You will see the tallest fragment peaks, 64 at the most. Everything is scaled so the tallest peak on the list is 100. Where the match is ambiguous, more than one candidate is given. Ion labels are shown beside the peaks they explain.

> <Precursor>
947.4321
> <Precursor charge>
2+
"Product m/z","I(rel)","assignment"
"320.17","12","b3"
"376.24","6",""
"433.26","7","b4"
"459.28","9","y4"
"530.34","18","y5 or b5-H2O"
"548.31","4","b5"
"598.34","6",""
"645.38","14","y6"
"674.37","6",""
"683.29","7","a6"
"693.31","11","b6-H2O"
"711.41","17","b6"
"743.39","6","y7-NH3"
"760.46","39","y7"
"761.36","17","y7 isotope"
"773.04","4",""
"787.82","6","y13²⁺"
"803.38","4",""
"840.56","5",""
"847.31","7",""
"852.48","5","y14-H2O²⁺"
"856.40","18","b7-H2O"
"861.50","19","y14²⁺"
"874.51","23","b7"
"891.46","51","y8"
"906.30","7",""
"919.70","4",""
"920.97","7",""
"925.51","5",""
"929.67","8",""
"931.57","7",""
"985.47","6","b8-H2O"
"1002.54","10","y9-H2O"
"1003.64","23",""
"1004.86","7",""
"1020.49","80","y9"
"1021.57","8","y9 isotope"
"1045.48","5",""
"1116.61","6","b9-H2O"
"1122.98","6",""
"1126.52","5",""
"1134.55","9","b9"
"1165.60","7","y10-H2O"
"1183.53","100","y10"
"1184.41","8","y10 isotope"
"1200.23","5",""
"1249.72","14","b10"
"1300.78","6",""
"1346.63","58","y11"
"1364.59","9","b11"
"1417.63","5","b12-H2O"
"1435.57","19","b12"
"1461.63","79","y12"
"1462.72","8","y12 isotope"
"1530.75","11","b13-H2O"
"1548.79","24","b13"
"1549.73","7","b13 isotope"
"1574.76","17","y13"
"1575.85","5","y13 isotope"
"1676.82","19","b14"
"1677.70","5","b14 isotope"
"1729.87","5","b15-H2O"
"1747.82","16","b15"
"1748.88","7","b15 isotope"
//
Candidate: TAFIDYYEMDDALQAK [99%]
Theoretical neutral mass: 1892.8502 Da | Share of listed intensity explained: 86% | Measured neutral mass: 1892.850 Da

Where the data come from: Sample: Arabidopsis thaliana. enzyme=trypsin. The peptides were measured on LTQ Orbitrap Velos. Fragment tolerance: 0.5 m/z.